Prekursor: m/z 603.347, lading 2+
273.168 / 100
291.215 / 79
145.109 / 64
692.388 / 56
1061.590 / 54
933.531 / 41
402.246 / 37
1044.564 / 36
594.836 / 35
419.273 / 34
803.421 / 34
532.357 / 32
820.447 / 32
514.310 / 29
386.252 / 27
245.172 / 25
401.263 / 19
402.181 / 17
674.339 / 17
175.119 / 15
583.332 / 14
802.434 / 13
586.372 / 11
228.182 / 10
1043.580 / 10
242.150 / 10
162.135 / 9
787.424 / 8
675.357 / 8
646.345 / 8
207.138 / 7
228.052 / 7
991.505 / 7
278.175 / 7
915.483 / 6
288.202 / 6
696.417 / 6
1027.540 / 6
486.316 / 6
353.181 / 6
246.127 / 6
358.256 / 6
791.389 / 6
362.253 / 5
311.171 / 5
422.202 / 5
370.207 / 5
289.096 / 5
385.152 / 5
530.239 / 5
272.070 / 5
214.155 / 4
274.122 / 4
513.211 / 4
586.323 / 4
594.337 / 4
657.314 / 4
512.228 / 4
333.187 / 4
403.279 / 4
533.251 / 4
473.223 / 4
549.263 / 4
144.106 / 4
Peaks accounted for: whole tag (145.109) | internal IQ-CO (214.155) | internal IQ (242.150) | a1 (245.172) | internal C[+57.0215]L-CO (246.127) | b1 (273.168) | internal C[+57.0215]L (274.122) | internal QC[+57.0215] (289.096) | y1 (291.215) | a2 (358.256) | b2 (386.252) | y2-H2O (401.263) | internal IQC[+57.0215] (402.181) | y2-NH3 (402.246) | y2 (419.273) | a3 (486.316) | b3 (514.310) | internal QC[+57.0215]LQ (530.239) | y3 (532.357) | p-NH3++ (594.836) | a4 (646.345) | b4-NH3 (657.314) | b4 (674.339) | y4-NH3 (675.357) | y4 (692.388) | b5 (787.424) | y5-NH3 (803.421) | y5 (820.447) | b6 (915.483) | y6 (933.531)
Peptide: [+144.1021]-QIQC[+57.0215]LQK[+144.1021] - 0.99
Modifications: an iTRAQ 4-plex tag on the N-terminus, carbamidomethylation on C4 and an iTRAQ 4-plex tag on K7; Molecular formula: C46[13C]6H92N14[15N]2O14S; Theoretical neutral mass: 1204.6842 Da; Share of listed intensity explained: 72%; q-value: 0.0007; Organism: Mus musculus

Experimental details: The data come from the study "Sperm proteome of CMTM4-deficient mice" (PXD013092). The analysed material came from Mus musculus. Experimental condition: material: sperm; itraq mix: Cmtm4 knockout and wild type. Protease for the digest: trypsin. Acquisition instrument: Q Exactive.